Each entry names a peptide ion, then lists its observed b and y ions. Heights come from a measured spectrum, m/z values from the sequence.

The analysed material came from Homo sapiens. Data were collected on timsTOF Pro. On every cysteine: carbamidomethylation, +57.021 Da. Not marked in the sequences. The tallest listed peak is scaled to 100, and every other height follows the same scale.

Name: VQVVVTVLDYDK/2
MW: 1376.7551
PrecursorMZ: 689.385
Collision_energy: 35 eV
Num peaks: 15
228.134 60 b2
262.140 79 y2
327.203 57 b3
425.203 72 y3
426.271 100 b4
525.340 50 b5
540.230 63 y4
626.387 52 b6
653.314 23 y5
752.383 40 y6
853.430 45 y7
952.499 78 y8
953.567 44 b9
1051.567 60 y9
1150.635 59 y10

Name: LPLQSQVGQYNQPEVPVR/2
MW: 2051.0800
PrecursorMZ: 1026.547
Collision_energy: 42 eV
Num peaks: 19
274.187 67 y2
371.240 100 y3
452.287 29 b4
470.309 85 y4
539.319 76 b5
599.351 76 y5
667.377 25 b6
696.404 62 y6
766.446 54 b7
823.467 27 b8
824.462 66 y7
938.505 59 y8
951.526 47 b9
1101.569 77 y9
1114.589 87 b10
1286.649 28 y11
1356.691 42 b12
1385.717 33 y12
1600.808 34 y14

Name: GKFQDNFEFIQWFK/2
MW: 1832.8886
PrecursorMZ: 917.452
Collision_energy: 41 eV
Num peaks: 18
294.181 100 y2
333.192 52 b3
461.251 59 b4
480.261 48 y3
576.278 92 b5
608.319 43 y4
690.321 9 b6
721.403 40 y5
837.389 36 b7
868.472 42 y6
966.432 30 b8
997.514 15 y7
1113.500 41 b9
1144.583 31 y8
1226.584 15 b10
1354.643 14 b11
1373.652 30 y10
1648.779 31 y12

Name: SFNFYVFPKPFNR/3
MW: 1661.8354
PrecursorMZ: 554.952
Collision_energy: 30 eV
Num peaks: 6
533.283 77 y4
657.853 71 y10 2+
661.378 79 y5
714.875 84 y11 2+
758.431 100 y6
905.499 90 y7

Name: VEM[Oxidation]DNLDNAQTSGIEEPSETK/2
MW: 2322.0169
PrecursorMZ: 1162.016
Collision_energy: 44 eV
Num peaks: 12
491.181 60 b4
561.288 100 y5
605.224 38 b5
690.330 47 y6
718.308 14 b6
819.373 50 y7
833.335 47 b7
989.479 65 y9
1018.415 29 b9
1146.473 20 b10
1177.558 10 y11
1376.654 12 y13

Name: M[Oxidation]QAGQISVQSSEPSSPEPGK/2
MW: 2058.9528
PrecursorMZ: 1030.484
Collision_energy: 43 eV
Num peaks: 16
276.101 100 b2
301.187 79 y3
404.160 52 b4
527.282 69 y5
532.218 30 b5
614.314 76 y6
645.302 62 b6
701.346 56 y7
732.334 31 b7
798.399 12 y8
1014.474 32 y10
1046.494 13 b10
1229.564 57 y12
1262.568 12 b12
1328.633 25 y13
1528.749 51 y15

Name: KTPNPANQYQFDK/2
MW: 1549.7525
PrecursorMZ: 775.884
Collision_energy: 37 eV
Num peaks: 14
230.150 93 b2
262.140 59 y2
409.208 100 y3
441.246 77 b4
537.267 35 y4
700.330 71 y5
851.437 40 b8
1013.469 72 y8
1014.500 61 b9
1110.521 13 y9
1142.559 72 b10
1289.627 20 b11
1321.617 49 y11
1422.665 13 y12

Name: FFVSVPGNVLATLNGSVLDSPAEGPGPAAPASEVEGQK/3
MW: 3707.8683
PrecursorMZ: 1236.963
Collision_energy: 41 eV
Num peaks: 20
332.193 60 y3
394.213 64 b3
580.313 65 b5
669.338 68 y14 2+
697.849 100 y15 2+
762.370 45 y16 2+
776.378 35 y7
846.415 65 y18 2+
889.931 35 y19 2+
944.468 44 y9
1053.521 30 y22 2+
1060.583 53 b10
1131.620 27 b11
1182.569 76 y25 2+
1183.595 12 y12
1289.635 54 y27 2+
1337.670 11 y14
1394.691 24 y15
1565.289 92 y33 2+
1614.823 47 y34 2+

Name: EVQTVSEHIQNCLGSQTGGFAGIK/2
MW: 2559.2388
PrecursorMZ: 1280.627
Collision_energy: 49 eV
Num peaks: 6
317.218 100 y3
458.225 72 b4
644.325 95 b6
649.367 67 y7
1265.612 38 b11
1295.641 78 y13

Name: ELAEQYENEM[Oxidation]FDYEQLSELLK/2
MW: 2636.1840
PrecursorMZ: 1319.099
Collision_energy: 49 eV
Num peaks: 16
373.281 79 y3
502.324 59 y4
571.272 51 b5
589.356 56 y5
702.440 87 y6
734.336 100 b6
830.498 23 y7
863.378 11 b7
959.541 38 y8
1106.464 45 b9
1122.604 34 y9
1237.631 11 y10
1384.699 35 y11
1400.568 20 b11
1515.594 12 b12
1660.777 24 y13

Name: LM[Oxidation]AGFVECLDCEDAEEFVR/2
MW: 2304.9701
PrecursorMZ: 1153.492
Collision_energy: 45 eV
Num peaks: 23
261.127 25 b2
274.187 34 y2
332.164 22 b3
389.185 30 b4
421.256 34 y3
536.254 33 b5
550.298 22 y4
635.322 100 b6
679.341 10 y5
750.378 29 y6
764.365 25 b7
865.405 18 y7
924.395 11 b8
994.448 5 y8
1037.479 11 b9
1152.506 22 b10
1154.478 71 y9
1269.505 15 y10
1382.589 4 y11
1441.580 5 b12
1542.620 15 y12
1556.607 20 b13
1671.662 9 y13

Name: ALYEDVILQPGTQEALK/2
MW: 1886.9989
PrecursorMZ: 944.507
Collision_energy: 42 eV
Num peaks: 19
331.234 23 y3
348.192 77 b3
460.277 5 y4
477.234 23 b4
588.335 29 y5
592.261 67 b5
689.383 41 y6
691.330 97 b6
746.404 26 y7
804.414 50 b7
843.457 100 y8
917.498 39 b8
971.516 30 y9
1045.556 4 b9
1084.600 50 y10
1197.684 24 y11
1296.752 12 y12
1411.779 23 y13
1540.822 8 y14

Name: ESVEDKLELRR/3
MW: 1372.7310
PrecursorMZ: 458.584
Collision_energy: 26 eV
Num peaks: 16
217.082 14 b2
222.656 21 y3 2+
331.220 12 y2
343.719 20 y5 2+
401.203 4 b7 2+
407.767 27 y6 2+
444.304 25 y3
465.280 100 y7 2+
529.801 55 y8 2+
573.347 10 y4
579.336 51 y9 2+
622.852 36 y10 2+
686.431 4 y5
801.399 5 b7
929.553 5 y7
930.441 11 b8